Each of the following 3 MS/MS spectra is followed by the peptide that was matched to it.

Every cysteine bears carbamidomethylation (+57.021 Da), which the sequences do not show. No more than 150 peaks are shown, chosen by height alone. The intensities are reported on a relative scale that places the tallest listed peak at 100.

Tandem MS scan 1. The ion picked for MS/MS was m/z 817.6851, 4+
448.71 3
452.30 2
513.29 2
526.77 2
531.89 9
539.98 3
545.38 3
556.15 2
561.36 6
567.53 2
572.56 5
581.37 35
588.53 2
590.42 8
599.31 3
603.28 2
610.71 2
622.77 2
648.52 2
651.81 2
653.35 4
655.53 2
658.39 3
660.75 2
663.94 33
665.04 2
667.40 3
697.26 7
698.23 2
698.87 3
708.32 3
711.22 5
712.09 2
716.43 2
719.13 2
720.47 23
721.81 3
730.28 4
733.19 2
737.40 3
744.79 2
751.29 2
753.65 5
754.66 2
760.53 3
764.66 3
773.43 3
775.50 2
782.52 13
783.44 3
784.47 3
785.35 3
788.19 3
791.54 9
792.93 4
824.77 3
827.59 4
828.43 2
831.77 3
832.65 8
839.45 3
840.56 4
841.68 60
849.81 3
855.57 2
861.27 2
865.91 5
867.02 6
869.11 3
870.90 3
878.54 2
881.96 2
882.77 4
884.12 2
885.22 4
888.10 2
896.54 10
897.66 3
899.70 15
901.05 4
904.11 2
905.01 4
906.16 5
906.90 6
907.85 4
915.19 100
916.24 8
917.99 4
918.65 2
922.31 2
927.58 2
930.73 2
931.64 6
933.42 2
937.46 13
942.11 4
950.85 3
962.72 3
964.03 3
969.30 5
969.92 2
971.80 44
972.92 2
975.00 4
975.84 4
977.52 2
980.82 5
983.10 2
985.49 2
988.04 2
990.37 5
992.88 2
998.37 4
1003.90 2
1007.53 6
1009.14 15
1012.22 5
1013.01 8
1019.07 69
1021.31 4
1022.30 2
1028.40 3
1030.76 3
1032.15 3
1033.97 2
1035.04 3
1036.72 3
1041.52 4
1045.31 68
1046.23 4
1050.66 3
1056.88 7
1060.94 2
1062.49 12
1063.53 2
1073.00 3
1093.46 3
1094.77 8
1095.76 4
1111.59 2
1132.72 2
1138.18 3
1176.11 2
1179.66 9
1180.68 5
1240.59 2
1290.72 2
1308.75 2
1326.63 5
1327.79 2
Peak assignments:
915.19	y16²⁺
1045.31	y18²⁺
841.68	y15²⁺
971.80	y17²⁺
663.94	b13²⁺
720.47	b14²⁺
782.52	b7
1062.49	b11-H2O
896.54	b9
1179.66	b12
791.54	y21³⁺
1326.63	b13
1180.68	b12 13C
653.35	b6
839.45	b8
545.38	y5
783.44	b7 13C
897.66	b9 13C
1327.79	b13 13C
918.65	y8
1063.53	b11-H2O 13C
Ranked matches:
#1 CPAPNLEGGPSVFIFPPNIKDVLM[Oxidation]ISLTPK 0.98
Molecular formula: C150H239N35O42S2
Theoretical neutral mass: 3266.7083 Da
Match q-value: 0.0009
Residues whose order the peaks leave open: C1-L6, P10-V12, P16-V22, L23-I25, S26-K30

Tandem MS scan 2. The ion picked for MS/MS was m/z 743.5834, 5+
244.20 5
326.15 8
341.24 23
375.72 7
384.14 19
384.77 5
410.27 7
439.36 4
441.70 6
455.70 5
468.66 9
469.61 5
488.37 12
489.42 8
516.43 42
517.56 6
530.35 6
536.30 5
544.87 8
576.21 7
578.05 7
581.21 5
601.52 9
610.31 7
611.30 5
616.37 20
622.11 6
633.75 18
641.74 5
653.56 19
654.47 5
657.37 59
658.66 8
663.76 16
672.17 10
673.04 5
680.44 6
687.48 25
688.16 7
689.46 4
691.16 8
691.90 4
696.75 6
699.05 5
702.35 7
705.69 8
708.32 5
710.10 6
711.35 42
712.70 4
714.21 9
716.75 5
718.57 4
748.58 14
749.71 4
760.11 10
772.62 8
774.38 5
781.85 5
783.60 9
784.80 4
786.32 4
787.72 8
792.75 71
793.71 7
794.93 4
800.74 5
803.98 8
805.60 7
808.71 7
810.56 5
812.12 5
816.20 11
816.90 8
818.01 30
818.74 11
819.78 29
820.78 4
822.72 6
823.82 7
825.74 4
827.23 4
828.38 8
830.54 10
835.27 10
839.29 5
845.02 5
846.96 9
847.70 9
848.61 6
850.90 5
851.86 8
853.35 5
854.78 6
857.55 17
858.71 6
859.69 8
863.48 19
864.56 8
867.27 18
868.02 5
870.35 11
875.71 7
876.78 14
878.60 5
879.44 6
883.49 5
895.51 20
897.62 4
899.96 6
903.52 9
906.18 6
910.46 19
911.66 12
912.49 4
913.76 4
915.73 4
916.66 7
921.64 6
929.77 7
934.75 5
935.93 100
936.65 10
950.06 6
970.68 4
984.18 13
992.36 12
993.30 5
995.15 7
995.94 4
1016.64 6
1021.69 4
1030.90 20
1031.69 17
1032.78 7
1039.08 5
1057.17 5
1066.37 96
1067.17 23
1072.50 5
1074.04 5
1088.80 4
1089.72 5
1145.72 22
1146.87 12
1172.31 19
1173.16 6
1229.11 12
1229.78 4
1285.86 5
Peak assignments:
935.93	y26³⁺
1066.37	b19²⁺
792.75	y15²⁺
516.43	y9²⁺
818.01	b14²⁺
341.24	y3
1145.72	y11
1030.90	b18²⁺
1172.31	b21²⁺
910.46	b8
653.56	b6
863.48	y17²⁺
748.58	y6
488.37	y4
992.36	y19²⁺
1146.87	y11 13C
830.54	y7-NH3
601.52	y5
903.52	y25³⁺
847.70	y7
544.87	y10²⁺
654.47	b6 13C
244.20	y2
749.71	y6 13C
1088.80	y10
Ranked matches:
#1 VPITQNPCPPLKECPPCAAPDLLGGPSVFIFPPK 0.99
Molecular formula: C170H265N41O46S3
Theoretical neutral mass: 3712.8820 Da
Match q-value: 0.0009
Residues whose order the peaks leave open: V1-N6, P7-C8, P10-C14, P16-C17, P20-D21, P26-S27, P33-K34

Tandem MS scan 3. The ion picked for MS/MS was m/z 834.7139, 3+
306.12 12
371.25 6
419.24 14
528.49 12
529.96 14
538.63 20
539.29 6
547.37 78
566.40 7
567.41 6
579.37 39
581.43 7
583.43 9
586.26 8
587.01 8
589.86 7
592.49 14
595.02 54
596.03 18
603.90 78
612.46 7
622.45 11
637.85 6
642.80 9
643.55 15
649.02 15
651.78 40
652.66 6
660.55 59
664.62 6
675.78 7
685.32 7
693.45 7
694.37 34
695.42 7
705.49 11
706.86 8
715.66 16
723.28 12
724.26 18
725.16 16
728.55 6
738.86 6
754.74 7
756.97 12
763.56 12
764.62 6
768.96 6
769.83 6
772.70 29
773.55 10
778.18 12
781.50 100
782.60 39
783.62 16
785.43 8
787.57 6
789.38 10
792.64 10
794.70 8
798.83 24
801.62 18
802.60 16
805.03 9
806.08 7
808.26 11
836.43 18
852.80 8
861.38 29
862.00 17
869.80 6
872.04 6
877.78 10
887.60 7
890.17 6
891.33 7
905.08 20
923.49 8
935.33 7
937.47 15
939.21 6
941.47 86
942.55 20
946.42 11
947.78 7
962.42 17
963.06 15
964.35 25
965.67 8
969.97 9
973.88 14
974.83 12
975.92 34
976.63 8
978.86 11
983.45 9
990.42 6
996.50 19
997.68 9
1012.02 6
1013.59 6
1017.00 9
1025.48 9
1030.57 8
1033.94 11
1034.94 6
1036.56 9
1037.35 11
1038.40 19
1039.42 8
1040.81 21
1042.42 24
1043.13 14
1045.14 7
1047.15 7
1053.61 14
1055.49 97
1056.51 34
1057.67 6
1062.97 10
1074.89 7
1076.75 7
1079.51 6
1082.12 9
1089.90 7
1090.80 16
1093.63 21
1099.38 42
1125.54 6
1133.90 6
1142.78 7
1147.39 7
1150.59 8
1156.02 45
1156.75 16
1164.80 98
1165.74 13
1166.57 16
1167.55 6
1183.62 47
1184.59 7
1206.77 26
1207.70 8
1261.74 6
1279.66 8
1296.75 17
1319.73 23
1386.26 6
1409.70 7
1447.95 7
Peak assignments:
781.50	y6 or b13²⁺
1164.80	b19²⁺
1055.49	y8
941.47	y7
603.90	b10²⁺
547.37	b9²⁺
660.55	b11²⁺
595.02	b10-H2O²⁺ or y4
1183.62	y9
1056.51	y8 13C
1206.77	b10
964.35	b8
1319.73	b11
1093.63	b9
942.55	y7 13C
1296.75	y10
1166.57	y9-NH3
649.02	y10²⁺
592.49	y9²⁺
528.49	y8²⁺
723.28	b6
622.45	b5
705.49	y11²⁺ or b6-H2O
1207.70	b10 13C
1447.95	b12
1184.59	y9 13C
1409.70	y11
1167.55	y9-NH3 13C
Ranked matches:
#1 HQNQNTIQELLQNCADCLM[Oxidation]R 0.99
Molecular formula: C99H164N34O36S3
Theoretical neutral mass: 2501.1210 Da
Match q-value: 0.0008
Protein: Desmoplakin (Dsp, F1LMV6)
Residues whose order the peaks leave open: H1-N5, I7-Q8, C14-M19

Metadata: Species in the dataset: Mus musculus and Rattus norvegicus. Peptides were generated by digestion with trypsin. Fragment m/z values are accurate only to about 0.5.